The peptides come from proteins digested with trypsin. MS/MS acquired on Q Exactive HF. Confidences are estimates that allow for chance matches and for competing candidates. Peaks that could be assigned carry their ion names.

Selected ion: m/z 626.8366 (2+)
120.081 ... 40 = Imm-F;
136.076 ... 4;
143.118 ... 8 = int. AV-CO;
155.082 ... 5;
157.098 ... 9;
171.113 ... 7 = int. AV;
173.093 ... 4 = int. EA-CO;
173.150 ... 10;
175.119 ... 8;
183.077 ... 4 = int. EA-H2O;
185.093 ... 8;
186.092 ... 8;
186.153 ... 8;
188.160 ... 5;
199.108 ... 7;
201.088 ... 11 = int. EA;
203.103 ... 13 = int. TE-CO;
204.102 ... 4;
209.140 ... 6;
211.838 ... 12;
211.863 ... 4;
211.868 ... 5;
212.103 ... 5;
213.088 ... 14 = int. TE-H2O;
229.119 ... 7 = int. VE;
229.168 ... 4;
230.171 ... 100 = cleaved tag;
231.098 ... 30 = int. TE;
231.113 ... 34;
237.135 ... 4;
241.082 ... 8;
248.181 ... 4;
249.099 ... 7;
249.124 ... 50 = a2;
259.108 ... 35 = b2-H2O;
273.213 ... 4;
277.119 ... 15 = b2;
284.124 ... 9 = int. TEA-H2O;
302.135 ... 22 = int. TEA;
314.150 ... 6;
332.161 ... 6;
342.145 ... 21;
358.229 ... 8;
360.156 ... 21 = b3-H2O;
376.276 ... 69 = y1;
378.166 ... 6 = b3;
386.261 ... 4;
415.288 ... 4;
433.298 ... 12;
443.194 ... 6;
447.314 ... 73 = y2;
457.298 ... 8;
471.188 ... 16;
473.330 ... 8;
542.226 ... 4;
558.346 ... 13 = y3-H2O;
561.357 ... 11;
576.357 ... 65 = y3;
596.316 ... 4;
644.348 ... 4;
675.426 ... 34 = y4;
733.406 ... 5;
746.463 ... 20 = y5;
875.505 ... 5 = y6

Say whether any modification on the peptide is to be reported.
Reportable modification: yes; a TMT 6/10/11-plex tag on K9.

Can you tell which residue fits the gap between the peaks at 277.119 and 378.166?
Gap: 101.047 | Match: threonine (T) | Residue mass: 101.048

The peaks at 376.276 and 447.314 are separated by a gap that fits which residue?
The two peaks differ by 71.038; this matches alanine (A), residue mass 71.037.

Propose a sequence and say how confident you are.
EFTEAVEAK[TMT6plex] [0.99]

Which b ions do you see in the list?
b2 and b3.